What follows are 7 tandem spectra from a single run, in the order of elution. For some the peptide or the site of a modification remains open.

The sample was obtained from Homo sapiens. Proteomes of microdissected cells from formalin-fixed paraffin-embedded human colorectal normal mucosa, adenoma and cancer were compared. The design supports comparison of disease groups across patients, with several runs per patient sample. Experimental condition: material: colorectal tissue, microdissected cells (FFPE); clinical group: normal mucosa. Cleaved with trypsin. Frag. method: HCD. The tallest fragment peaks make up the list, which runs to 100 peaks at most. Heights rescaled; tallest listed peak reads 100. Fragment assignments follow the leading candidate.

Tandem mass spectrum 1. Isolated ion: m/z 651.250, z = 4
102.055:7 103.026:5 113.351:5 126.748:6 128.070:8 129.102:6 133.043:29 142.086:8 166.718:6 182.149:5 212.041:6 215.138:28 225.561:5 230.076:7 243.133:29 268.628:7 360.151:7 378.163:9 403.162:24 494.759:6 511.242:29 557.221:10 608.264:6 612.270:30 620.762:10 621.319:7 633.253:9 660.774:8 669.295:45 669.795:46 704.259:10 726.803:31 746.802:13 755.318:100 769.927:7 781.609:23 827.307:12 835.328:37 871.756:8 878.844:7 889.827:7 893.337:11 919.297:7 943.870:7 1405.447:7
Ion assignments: 621.319: y(5); 511.242: y(8)^2+; 612.270: y(10)^2+; 669.295: y(11)^2+; 726.803: y(12)^2+; 755.318: y(13)^2+; 835.328: y(14)^2+; 557.221: y(14)^3+; 243.133: b(2); 403.162: b(3); 704.259: b(6); 129.102: y(1)-H2O; 660.774: y(11)-NH3^2+; 746.802: y(13)-NH3^2+; 215.138: a(2); 230.076: int. ND; 102.055: imm(E); 133.043: imm(C(cam)); 669.795: y(11)^2+ isotope
Candidates, best first:
- LEC[Carbamidomethyl]N[Deamidated]GENDC[Carbamidomethyl]GDNSDERDC[Carbamidomethyl]GRTK (prob. 80%)
- LEC[Carbamidomethyl]NGEN[Deamidated]DC[Carbamidomethyl]GDNSDERDC[Carbamidomethyl]GRTK (prob. 10%)
Precursor neutral mass: 2600.971 Da

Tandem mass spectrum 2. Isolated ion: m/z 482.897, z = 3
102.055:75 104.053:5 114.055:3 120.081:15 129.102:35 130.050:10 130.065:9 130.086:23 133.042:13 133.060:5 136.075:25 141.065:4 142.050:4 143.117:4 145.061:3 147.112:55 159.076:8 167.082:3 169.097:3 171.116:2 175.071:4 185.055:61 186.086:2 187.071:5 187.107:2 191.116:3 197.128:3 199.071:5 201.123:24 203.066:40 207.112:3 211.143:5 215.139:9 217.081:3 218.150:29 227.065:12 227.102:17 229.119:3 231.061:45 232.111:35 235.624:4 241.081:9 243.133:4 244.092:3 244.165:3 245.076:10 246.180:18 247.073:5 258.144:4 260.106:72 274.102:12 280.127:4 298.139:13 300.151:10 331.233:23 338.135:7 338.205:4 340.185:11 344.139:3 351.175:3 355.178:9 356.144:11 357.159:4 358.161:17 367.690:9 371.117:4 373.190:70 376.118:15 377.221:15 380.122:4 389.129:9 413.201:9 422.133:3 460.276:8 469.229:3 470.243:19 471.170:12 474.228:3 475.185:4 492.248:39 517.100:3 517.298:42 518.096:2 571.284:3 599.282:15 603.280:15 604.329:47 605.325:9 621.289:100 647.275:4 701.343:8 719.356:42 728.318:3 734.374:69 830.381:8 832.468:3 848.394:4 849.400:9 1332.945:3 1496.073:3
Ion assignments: 147.112: y(1); 218.150: y(2); 331.233: y(3); 460.276: y(4); 517.298: y(5); 604.329: y(6); 719.356: y(7); 848.394: y(8); 260.106: b(2); 373.190: b(3); 470.243: b(4); 599.282: b(5); 129.102: y(1)-H2O; 130.086: y(1)-NH3; 201.123: y(2)-NH3; 701.343: y(7)-H2O; 351.175: y(7)-H2O^2+; 830.381: y(8)-H2O; 355.178: b(3)-H2O; 133.042: a(1); 232.111: a(2); 274.102: int. SGE; 338.135: int. PEE-H2O; 340.185: int. LPE; 356.144: int. PEE; 389.129: int. EDSG; 469.229: int. LPEE; 471.170: int. PEED; 102.055: imm(E)
Candidates, best first:
- C[Carbamidomethyl]VLPEEDSGELAK (prob. 99%)
Precursor neutral mass: 1445.669 Da

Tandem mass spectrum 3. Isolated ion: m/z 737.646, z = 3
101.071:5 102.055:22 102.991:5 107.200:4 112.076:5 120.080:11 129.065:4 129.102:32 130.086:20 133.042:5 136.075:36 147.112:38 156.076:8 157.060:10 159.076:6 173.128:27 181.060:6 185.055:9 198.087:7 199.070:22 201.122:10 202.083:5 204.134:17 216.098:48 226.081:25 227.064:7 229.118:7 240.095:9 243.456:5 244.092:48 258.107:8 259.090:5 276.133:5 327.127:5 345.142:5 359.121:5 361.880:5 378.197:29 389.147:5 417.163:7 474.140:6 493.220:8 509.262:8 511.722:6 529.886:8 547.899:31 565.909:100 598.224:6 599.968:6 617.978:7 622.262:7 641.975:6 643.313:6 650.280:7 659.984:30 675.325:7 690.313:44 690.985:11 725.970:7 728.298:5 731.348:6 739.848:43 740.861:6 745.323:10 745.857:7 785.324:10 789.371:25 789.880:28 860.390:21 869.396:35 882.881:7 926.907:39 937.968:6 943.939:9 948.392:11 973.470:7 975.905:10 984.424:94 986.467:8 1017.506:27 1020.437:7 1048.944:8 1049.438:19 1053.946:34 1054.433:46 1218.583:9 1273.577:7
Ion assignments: 147.112: y(1); 204.134: y(2); 378.197: y(4); 493.220: y(5); 622.262: y(6); 785.324: y(7); 948.392: y(8); 690.313: y(11)^2+; 739.848: y(12)^2+; 789.371: y(13)^2+; 869.396: y(14)^2+; 926.907: y(15)^2+; 984.424: y(16)^2+; 1048.944: y(17)^2+; 244.092: b(2); 359.121: b(3); 474.140: b(4); 129.102: y(1)-H2O; 130.086: y(1)-NH3; 860.390: y(14)-H2O^2+; 975.905: y(16)-NH3^2+; 226.081: b(2)-H2O; 227.064: b(2)-NH3; 216.098: a(2); 276.133: int. FQ; 101.071: imm(Q); 102.055: imm(E); 120.080: imm(F); 133.042: imm(C(cam)); 136.075: imm(Y); 789.880: y(13)^2+ isotope; 1049.438: y(17)^2+ isotope
Candidates, best first:
- NEDDC[Carbamidomethyl]VVRFQYYEDSSGK (prob. 99%)
Precursor neutral mass: 2209.916 Da

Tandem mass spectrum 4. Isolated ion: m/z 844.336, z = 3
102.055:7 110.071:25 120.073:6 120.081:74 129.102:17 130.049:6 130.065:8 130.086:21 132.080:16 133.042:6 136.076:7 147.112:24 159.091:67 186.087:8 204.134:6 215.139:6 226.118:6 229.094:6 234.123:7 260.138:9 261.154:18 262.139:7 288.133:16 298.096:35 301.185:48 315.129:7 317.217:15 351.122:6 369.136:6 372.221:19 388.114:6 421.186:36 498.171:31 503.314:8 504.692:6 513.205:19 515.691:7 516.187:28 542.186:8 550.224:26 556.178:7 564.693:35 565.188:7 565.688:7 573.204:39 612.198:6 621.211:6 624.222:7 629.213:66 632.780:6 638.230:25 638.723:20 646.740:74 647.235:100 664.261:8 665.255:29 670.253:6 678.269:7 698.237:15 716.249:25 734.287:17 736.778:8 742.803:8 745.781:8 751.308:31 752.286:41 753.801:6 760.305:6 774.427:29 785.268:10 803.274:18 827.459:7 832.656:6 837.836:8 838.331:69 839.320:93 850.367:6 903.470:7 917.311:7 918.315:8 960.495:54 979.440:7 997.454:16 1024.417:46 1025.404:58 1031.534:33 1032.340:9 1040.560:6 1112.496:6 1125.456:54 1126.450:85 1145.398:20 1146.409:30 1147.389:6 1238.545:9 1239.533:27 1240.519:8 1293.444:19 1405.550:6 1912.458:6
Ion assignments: 147.112: y(1); 261.154: y(2); 421.186: y(3); 550.224: y(4); 665.255: y(5); 752.286: y(6); 839.320: y(7); 1025.404: y(8); 513.205: y(8)^2+; 1126.450: y(9); 1239.533: y(10); 298.096: b(2); 369.136: b(3); 498.171: b(4); 629.213: b(5); 716.249: b(6); 803.274: b(7); 917.311: b(8); 516.187: b(9)^2+; 1145.398: b(10); 573.204: b(10)^2+; 646.740: b(11)^2+; 1405.550: b(12); 753.801: b(13)^2+; 129.102: y(1)-H2O; 130.086: y(1)-NH3; 647.235: y(5)-H2O; 734.287: y(6)-H2O; 504.692: y(8)-NH3^2+; 351.122: b(3)-H2O; 698.237: b(6)-H2O; 785.268: b(7)-H2O; 564.693: b(10)-NH3^2+; 638.230: b(11)-NH3^2+; 837.836: b(14)-H2O^2+; 838.331: precursor-H2O^3+; 215.139: int. LT; 229.094: int. NN; 260.138: int. TW-CO; 288.133: int. TW; 102.055: imm(E); 110.071: imm(H); 120.081: imm(F); 133.042: imm(C(cam)); 159.091: imm(W); 918.315: b(8) isotope
Candidates, best first:
- HC[Carbamidomethyl]AEMSSNNNFLTWSSN[Deamidated]EC[Carbamidomethyl]NK (prob. 98%)
Precursor neutral mass: 2529.986 Da

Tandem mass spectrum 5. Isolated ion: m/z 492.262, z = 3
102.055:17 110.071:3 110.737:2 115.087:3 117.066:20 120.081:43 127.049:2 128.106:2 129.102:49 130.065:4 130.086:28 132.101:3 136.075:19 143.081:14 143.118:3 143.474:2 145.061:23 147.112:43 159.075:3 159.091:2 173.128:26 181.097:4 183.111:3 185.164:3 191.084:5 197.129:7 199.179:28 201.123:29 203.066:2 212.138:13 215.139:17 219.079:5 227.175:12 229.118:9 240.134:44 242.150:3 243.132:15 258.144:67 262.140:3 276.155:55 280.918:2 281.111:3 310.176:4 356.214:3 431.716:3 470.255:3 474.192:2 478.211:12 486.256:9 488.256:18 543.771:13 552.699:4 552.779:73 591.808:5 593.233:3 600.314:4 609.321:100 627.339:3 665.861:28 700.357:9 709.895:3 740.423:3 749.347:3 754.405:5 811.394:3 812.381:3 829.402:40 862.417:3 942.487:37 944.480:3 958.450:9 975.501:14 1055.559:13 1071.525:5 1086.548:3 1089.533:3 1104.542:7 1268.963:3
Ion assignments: 147.112: y(1); 276.155: y(2); 478.211: y(4); 593.233: y(5); 749.347: y(6); 862.417: y(7); 431.716: y(7)^2+; 975.501: y(8); 488.256: y(8)^2+; 1104.542: y(9); 552.779: y(9)^2+; 609.321: y(10)^2+; 665.861: y(11)^2+; 145.061: b(2); 258.144: b(3); 600.314: b(11)^2+; 129.102: y(1)-H2O; 130.086: y(1)-NH3; 1086.548: y(9)-H2O; 543.771: y(9)-H2O^2+; 127.049: b(2)-H2O; 240.134: b(3)-H2O; 591.808: b(11)-NH3^2+; 117.066: a(2); 486.256: precursor-H2O^3+; 173.128: int. SL-CO; 183.111: int. SL-H2O; 199.179: int. LL-CO; 201.123: int. SL; 203.066: int. DS; 215.139: int. LE-CO; 227.175: int. LL; 243.132: int. LE; 356.214: int. LLE; 474.192: int. RDSD; 102.055: imm(E)
Candidates, best first:
- GSLLELLRDSDEK (prob. 99%)
Precursor neutral mass: 1473.764 Da

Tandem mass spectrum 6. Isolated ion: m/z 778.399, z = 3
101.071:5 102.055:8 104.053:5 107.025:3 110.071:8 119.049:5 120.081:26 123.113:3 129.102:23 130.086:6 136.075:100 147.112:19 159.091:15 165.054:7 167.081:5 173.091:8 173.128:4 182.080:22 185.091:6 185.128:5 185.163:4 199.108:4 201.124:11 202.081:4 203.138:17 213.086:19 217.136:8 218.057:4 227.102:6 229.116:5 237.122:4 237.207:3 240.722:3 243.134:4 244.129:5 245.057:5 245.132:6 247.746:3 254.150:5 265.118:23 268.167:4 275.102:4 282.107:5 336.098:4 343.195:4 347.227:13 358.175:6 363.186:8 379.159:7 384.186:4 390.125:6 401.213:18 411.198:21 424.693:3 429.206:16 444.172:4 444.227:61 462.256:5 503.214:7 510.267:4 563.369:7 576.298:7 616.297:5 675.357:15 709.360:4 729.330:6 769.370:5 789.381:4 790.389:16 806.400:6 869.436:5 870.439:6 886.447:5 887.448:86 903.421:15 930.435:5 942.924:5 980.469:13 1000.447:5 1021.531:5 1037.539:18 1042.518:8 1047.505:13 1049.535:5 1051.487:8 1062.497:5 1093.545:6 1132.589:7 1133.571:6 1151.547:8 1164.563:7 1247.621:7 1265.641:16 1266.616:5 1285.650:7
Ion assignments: 147.112: y(1); 347.227: y(3); 462.256: y(4); 576.298: y(5); 675.357: y(6); 790.389: y(7); 887.448: y(8); 444.227: y(8)^2+; 1151.547: y(10); 870.439: b(7); 129.102: y(1)-H2O; 130.086: y(1)-NH3; 869.436: y(8)-H2O; 1093.545: y(19)-H2O^2+; 275.102: b(2)-H2O; 390.125: b(3)-H2O; 503.214: b(4)-H2O; 616.297: b(5)-H2O; 980.469: b(8)-H2O; 1265.641: b(11)-H2O; 1266.616: b(11)-NH3; 102.055: a(1); 265.118: a(2); 173.091: int. AT; 173.128: int. SI-CO; 185.091: int. PD-CO; 185.128: int. LA; 201.124: int. SI; 213.086: int. PD; 229.116: int. DL; 444.172: int. DVNN[Deamidated]; 101.071: imm(Q); 110.071: imm(H); 136.075: imm(Y)
Candidates, best first:
- EYDLIVHQLATYPDVNN[Deamidated]SIK (prob. 85%)
Precursor neutral mass: 2332.175 Da

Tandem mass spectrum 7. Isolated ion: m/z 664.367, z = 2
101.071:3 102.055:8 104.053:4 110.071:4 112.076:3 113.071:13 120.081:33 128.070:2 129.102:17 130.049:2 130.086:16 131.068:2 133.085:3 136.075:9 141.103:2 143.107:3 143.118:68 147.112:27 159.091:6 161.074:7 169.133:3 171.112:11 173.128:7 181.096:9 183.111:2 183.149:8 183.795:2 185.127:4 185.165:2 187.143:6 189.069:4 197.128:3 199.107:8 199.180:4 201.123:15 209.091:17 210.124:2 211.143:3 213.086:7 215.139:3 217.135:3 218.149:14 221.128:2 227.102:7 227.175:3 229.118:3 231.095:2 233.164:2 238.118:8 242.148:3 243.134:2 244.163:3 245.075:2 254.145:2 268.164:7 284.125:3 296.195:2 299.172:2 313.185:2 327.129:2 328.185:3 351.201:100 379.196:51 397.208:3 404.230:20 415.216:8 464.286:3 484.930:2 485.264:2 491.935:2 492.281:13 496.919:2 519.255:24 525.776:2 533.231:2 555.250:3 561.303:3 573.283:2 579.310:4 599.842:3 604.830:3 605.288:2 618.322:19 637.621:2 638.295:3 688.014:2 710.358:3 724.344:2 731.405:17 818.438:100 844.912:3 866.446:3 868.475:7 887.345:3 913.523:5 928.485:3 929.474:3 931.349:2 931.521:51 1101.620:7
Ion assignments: 147.112: y(1); 218.149: y(2); 404.230: y(3); 519.255: y(4); 618.322: y(5); 731.405: y(6); 818.438: y(7); 931.521: y(8); 1101.620: y(10); 599.842: y(11)^2+; 227.102: b(2); 284.125: b(3); 397.208: b(4); 129.102: y(1)-H2O; 130.086: y(1)-NH3; 201.123: y(2)-NH3; 209.091: b(2)-H2O; 379.196: b(4)-H2O; 492.281: b(5)-H2O; 579.310: b(6)-H2O; 102.055: a(1); 199.107: a(2); 143.118: int. GL-CO; 171.112: int. GL; 199.180: int. LL-CO; 227.175: int. LL; 268.164: int. PGL; 328.185: int. LVD; 415.216: int. SLVD; 159.091: imm(W)
Candidates, best first:
- EPGLLSLVDWAK (prob. 99%)
Precursor neutral mass: 1326.719 Da